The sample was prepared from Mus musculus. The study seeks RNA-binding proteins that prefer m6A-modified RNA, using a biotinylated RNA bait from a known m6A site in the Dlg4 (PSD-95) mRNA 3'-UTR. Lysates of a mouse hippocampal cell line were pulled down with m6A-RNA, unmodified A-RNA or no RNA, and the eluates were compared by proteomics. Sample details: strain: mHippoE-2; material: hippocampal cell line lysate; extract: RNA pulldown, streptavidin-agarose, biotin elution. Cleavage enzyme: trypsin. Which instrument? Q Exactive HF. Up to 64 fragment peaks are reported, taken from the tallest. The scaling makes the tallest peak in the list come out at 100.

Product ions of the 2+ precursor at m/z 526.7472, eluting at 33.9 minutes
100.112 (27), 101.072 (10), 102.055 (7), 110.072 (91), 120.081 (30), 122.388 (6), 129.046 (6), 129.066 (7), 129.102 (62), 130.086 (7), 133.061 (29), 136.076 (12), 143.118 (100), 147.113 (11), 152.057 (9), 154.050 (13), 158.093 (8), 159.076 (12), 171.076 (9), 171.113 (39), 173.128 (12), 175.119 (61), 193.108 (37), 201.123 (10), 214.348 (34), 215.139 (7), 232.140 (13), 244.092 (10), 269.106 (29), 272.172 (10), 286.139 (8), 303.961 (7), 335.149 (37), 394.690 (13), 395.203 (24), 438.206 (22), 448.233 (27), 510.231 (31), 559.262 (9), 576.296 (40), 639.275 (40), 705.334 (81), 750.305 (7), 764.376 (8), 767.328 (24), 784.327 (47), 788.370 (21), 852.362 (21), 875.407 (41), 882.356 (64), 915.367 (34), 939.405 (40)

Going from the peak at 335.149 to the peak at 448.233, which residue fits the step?
Delta = 113.084; match: leucine or isoleucine (L/I) (residue mass 113.084).

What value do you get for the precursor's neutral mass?
From (m/z − 1.00728) × 2 we get 1051.480 Da.

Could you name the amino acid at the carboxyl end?
Arginine (R).

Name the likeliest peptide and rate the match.
LSM(+15.99)EQIC(+57.02)R, probability 99%

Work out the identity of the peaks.
y(1) 175.119
y(2) 335.149
y(3) 448.233
y(4) 576.296
y(5) 705.334
y(6) 852.362
y(7) 939.405
b(2) 201.123
y(1)-17 158.093
y(4)-17 559.262
y(6)-64 788.370
y(7)-64 875.407
a(2) 173.128
Q immonium 101.072
E immonium 102.055

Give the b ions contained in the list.
b2.